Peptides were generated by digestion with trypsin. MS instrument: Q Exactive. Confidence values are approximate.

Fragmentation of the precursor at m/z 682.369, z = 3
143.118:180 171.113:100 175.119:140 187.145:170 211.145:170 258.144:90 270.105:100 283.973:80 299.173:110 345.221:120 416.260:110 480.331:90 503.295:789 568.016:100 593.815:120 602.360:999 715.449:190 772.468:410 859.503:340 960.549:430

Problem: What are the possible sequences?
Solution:
1. IGNPFGLGETVTSGIVSALGR | confident, 99%

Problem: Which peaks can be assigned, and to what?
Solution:
a2	143.118
b2	171.113
y1	175.119
SGI internal	258.144
y3	345.221
y4	416.260
y5	503.295
y6	602.360
y7	715.449
y8	772.468
y9	859.503
y10	960.549

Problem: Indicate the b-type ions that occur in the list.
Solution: b2.

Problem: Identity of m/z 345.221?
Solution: The peak at m/z 345.221 comes from y3, that is, the last 3 residues (LGR), charge 1+.

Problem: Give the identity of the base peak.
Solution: The identity of the m/z 602.360 peak is y6: the last 6 residues (VSALGR), charge 1+.